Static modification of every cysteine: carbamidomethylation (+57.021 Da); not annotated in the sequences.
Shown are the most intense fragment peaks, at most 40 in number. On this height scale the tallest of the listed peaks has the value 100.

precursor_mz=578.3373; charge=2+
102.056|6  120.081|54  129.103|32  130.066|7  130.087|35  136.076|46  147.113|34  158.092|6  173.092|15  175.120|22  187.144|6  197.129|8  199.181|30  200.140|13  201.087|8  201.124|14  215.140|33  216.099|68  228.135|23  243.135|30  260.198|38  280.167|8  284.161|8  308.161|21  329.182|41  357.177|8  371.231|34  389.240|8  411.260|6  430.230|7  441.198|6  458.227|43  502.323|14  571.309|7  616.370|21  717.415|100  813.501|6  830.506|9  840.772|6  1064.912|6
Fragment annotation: [(147.113, "y1"), (260.198, "y2"), (389.240, "y3"), (502.323, "y4"), (616.370, "y5"), (717.415, "y6"), (830.506, "y7"), (129.103, "y1-H2O"), (130.087, "y1-NH3"), (371.231, "y3-H2O"), (308.161, "b3-H2O"), (329.182, "internal ITN"), (357.177, "internal NIE"), (458.227, "internal TNIE"), (102.056, "Imm-E")]
Call: [-17.0265]-QTLITNIEIK
Assignment confidence: 99%
Modifications: cyclisation to pyroglutamate on the N-terminus; Formula: C52H90N12O17

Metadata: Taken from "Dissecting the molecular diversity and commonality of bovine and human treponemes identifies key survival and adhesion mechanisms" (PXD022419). Recorded for this sample: organism: Treponema sp. T19; material: cell pellet. Digestion: trypsin. Instrument: Q Exactive.